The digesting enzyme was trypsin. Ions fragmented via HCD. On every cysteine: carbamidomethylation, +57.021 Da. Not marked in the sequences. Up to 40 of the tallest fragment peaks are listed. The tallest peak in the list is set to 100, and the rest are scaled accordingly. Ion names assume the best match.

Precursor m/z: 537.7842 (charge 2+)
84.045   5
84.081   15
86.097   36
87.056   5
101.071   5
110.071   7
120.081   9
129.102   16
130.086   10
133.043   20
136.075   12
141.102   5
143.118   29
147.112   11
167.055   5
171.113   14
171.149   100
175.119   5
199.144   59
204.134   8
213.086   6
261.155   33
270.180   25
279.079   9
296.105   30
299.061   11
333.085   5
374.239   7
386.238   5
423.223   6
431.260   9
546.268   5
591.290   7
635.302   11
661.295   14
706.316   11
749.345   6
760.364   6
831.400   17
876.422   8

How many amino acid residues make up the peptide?
The peptide has 10 residues.

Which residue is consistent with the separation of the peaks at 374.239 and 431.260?
Subtraction gives 57.021, which matches the residue mass of glycine (G) (57.021).

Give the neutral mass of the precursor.
Using (m/z − 1.00728) × 2, the mass is 1073.554 Da.

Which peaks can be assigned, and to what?
- 261.16: y_2 +KN
- 374.24: y_3 +I
- 431.26: y_4 +G
- 591.29: y_5 +C
- 706.32: y_6 +D
- 876.42: y_8 +AV
- 199.14: b_2 +VV
- 270.18: b_3 +A
- 171.15: a_2
- 143.12: internal VA-CO
- 171.11: internal VA
- 333.09: internal DCG
- 84.08: Imm-K-NH3
- 86.10: Imm-L/I
- 87.06: Imm-N
- 133.04: Imm-C(cam)

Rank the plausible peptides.
VVAVDCGIKN
Estimated confidence: 0.99

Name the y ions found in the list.
y2, y3, y4, y5, y6 and y8.

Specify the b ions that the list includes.
b2 and b3.

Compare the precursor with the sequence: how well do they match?
Error in ppm: -0.1 (calculated m/z 537.7842).

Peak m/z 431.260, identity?
m/z 431.260 is assigned as y_4, that is, the last 4 residues (GIKN), charge 1+.